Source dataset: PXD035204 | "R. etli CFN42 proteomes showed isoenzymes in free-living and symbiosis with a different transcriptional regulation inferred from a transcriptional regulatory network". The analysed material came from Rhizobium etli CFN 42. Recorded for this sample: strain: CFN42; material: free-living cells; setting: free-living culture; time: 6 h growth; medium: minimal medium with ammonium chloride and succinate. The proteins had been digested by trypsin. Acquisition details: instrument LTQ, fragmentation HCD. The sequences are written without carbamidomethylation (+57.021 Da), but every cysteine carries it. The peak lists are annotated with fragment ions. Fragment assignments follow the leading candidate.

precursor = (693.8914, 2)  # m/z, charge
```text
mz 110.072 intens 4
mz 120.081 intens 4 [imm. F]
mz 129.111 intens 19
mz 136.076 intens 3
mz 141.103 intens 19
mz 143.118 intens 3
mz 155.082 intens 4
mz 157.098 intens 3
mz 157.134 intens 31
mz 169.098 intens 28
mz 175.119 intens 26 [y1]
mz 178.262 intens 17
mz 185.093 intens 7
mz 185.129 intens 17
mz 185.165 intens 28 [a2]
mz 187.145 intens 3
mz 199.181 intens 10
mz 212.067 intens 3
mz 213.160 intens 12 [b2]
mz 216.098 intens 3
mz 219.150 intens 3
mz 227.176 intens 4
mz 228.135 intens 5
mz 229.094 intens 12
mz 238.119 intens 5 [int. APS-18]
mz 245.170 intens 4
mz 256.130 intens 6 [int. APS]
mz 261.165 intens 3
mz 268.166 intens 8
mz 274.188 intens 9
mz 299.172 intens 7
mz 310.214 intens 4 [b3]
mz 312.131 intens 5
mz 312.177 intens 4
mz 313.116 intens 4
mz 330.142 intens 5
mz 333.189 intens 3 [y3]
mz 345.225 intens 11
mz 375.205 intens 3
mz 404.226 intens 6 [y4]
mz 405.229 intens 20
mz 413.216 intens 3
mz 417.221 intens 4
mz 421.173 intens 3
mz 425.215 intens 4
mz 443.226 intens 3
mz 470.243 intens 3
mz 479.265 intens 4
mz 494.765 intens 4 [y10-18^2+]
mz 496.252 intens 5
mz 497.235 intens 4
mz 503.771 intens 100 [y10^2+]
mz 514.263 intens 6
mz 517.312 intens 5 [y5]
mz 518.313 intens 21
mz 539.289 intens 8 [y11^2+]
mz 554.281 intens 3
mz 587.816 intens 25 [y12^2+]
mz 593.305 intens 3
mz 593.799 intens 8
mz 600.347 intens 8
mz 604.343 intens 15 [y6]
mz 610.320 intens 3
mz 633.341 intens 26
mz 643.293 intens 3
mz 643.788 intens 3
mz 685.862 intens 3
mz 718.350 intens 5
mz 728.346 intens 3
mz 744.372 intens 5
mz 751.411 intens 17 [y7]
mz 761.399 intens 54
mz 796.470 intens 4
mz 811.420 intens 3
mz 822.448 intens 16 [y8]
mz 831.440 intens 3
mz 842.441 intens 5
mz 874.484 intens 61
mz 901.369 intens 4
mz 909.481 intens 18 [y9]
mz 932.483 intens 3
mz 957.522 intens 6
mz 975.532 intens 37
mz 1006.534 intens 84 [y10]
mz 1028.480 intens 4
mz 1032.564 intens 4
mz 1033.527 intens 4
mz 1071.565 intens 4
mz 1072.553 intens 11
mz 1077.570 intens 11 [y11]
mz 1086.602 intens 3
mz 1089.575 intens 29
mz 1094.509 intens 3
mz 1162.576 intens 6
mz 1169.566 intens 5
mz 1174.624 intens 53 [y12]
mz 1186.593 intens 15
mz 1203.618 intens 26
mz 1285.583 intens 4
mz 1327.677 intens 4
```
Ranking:
  VIPAPSAFSLAASR | confident, 99%
Modified residues: none; Protein's organism: Rhizobium etli; Order not fixed by the main ion series: V1-I2, A12-S13